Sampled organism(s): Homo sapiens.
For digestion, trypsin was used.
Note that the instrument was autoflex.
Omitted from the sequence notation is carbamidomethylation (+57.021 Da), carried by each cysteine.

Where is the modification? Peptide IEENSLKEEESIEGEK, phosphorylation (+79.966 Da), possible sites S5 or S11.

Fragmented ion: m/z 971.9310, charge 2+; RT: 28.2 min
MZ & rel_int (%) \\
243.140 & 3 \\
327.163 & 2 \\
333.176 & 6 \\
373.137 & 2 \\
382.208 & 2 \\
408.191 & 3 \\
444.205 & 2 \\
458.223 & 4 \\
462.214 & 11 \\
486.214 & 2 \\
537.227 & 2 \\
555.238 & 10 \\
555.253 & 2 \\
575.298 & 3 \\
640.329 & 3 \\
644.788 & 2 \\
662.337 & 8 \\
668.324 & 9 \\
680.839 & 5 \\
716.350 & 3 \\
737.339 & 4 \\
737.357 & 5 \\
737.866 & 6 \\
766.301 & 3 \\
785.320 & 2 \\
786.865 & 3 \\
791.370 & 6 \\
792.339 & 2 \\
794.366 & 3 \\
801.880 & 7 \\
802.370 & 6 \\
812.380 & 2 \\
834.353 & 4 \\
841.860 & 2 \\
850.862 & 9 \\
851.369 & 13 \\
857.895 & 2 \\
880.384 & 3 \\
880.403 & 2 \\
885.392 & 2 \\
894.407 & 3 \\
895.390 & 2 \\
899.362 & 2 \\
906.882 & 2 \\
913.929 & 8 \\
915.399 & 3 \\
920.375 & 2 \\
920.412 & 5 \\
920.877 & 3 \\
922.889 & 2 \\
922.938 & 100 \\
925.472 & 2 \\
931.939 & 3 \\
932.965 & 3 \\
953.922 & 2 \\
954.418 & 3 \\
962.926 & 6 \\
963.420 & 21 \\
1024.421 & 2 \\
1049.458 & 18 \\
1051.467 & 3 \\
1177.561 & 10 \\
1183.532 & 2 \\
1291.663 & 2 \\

ion(s): y(6) at 662.337, y(9) at 1049.458 and y(10) at 1177.561 | fits: S5 | does not fit: S11. It sits on S5: IEENS(+79.97)LKEEESIEGEK.

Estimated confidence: very high, 99%
Labelled peaks: {"333.18": "y(3)", "373.14": "internal EEN", "444.21": "y(4)-H2O", "458.22": "a(4)", "462.21": "y(4)", "486.21": "b(4)", "555.24": "b(5)-H3PO4", "575.30": "y(5)", "662.34": "y(6)", "668.32": "b(6)-H3PO4", "737.36": "y(13)-H3PO4^2+", "766.30": "b(6)", "791.37": "y(7)", "801.88": "y(14)-H3PO4^2+", "834.35": "b(14)^2+", "841.86": "y(14)-H2O^2+", "850.86": "y(14)^2+", "851.37": "y(14)^2+ 13C", "894.41": "b(7)", "906.88": "y(15)-NH3^2+", "915.40": "y(15)^2+", "920.41": "y(8)", "922.94": "prec-H3PO4^2+", "925.47": "b(8)-H3PO4", "962.93": "prec-H2O^2+", "963.42": "prec-NH3^2+", "1049.46": "y(9)", "1177.56": "y(10)", "1183.53": "b(10)-H3PO4"}